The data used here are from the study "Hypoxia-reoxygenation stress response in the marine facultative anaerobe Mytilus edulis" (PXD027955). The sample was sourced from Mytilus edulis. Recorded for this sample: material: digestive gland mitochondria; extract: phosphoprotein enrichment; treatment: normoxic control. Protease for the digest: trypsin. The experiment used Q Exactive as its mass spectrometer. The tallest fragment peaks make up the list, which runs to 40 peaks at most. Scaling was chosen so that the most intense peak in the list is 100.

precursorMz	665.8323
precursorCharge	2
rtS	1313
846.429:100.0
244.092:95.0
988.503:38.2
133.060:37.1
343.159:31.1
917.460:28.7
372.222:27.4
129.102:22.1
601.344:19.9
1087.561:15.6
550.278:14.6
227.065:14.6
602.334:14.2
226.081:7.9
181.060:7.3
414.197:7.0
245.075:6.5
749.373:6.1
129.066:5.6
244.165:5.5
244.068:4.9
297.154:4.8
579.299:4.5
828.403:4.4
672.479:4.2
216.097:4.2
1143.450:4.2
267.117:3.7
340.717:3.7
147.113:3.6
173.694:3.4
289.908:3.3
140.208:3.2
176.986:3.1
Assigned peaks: 147.113 is y1+, 550.278 is y5+, 749.373 is y7+, 846.429 is y8+, 917.460 is y9+, 988.503 is y10+, 1087.561 is y11+, 244.092 is b2+, 343.159 is b3+, 414.197 is b4+, 129.102 is y1-H2O+, 226.081 is b2-H2O+, 227.065 is b2-NH3+, 216.097 is a2+, 297.154 is int. PAQ
Call: DQVAAPAQSNTTK
Estimated confidence: firm
Chemical formula: C54H91N17O22; Calculated monoisotopic mass: 1329.6525 Da; Intensity explained: 70%; Cleavages seen: 7 of 12; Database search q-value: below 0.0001; Species: Mytilus edulis; Neutral mass: 1329.650 Da; Residues whose order the peaks leave open: D1-Q2, A7-Q8, S9-T12